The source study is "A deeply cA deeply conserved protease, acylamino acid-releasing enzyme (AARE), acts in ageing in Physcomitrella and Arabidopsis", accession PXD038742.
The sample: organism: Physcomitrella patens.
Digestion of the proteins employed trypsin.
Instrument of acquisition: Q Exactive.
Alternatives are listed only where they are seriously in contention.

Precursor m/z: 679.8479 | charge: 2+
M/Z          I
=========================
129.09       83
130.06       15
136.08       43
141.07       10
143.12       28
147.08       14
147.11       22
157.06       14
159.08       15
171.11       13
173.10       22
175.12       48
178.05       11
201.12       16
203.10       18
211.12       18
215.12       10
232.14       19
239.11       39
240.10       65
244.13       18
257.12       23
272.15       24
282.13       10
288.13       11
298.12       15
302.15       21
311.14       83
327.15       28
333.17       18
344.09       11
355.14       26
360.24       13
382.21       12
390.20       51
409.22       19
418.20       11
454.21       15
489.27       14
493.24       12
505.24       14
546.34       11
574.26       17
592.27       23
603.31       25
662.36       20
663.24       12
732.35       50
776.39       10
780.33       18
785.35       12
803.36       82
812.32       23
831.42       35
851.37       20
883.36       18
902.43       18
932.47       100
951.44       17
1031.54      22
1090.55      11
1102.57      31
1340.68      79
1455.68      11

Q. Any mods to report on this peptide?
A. The answer is no.

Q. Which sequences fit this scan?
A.
1. QQAVTVENVGGEK, probability 0.99

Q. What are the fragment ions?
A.
147.11	y1
239.11	b2-H2O
240.10	b2-NH3
257.12	b2
311.14	b3-NH3
333.17	y3
390.20	y4
409.22	b4-H2O
489.27	y5
603.31	y6
732.35	y7
831.42	y8
932.47	y9
1031.54	y10
1102.57	y11

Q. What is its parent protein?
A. AMP-dependent synthetase/ligase domain-containing protein (LOC112274105, A9U3Q4, Physcomitrium patens), residues 28 to 40.